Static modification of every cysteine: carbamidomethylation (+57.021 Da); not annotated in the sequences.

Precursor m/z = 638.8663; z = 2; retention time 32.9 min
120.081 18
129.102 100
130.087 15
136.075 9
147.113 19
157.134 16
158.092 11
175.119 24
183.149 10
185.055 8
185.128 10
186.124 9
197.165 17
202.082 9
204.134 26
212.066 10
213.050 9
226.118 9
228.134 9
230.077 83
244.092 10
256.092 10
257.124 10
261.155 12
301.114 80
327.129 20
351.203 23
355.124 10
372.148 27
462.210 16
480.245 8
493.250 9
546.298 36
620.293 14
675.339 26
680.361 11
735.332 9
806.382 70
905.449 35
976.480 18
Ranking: {"KIVQQSLEFGK": "90%"}
Mods: none | Calculated monoisotopic mass: 1275.7187 Da | Precursor mass error: -0.5 ppm | Share of listed intensity explained: 26% | Source protein: Acetyltransferase (PMI3461, B4F2M8) | Residues: 109-119
Fragment ions:
- imm F, 120.081
- y1-H2O, 129.102
- y1-NH3, 130.087
- y1, 147.113
- y2-H2O, 186.124
- y2, 204.134
- y3, 351.203
- y4, 480.245
- y6, 680.361
Another precursor seems to contribute: DNAAVMEGSVAGR (2+, m/z 638.80): y1 175.119, b2 230.077, b3 301.114, b4 372.148, y6 546.298, y7 675.339, y8 806.382, y9 905.449, y10 976.480

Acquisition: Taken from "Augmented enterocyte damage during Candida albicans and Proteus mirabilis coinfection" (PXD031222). Species listed for the study: Candida albicans and Proteus mirabilis HI4320. Proteolysis: trypsin. For these measurements the instrument was Q Exactive HF.